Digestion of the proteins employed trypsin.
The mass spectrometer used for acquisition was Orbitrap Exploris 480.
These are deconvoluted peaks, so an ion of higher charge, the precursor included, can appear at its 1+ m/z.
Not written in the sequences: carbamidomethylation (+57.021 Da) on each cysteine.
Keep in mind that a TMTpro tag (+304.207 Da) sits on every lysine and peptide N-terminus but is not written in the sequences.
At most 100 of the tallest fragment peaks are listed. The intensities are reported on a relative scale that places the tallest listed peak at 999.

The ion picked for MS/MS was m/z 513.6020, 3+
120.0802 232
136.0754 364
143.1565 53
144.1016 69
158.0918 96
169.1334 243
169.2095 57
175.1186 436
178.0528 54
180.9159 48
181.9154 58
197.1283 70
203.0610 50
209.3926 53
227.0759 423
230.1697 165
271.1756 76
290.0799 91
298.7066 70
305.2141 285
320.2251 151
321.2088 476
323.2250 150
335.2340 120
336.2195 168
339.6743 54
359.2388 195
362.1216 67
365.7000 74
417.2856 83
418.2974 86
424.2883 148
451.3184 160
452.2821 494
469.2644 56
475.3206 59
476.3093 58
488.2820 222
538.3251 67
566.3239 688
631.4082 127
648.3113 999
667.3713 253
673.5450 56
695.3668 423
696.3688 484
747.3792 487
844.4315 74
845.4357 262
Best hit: FNEPVCEALR
Confidence: secure
Other possibilities: none
Precursor mass error: -2.7 ppm
Explained intensity: 57%
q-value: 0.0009
Neutral mass: 1537.784 Da
Interpreted peaks: {"imm(F)": 120.0802, "y1-NH3": 158.0918, "PV-CO internal": 169.1334, "y1": 175.1186, "PV internal": 197.1283, "y2-NH3": 271.1756, "CE internal": 290.0799, "intact tag": 305.2141, "y3": 359.2388, "a1": 424.2883, "b1": 452.2821, "y4": 488.2820, "a2": 538.3251, "b2": 566.3239, "y5": 648.3113, "a3": 667.3713, "b3": 695.3668, "y6": 747.3792, "y7": 844.4315}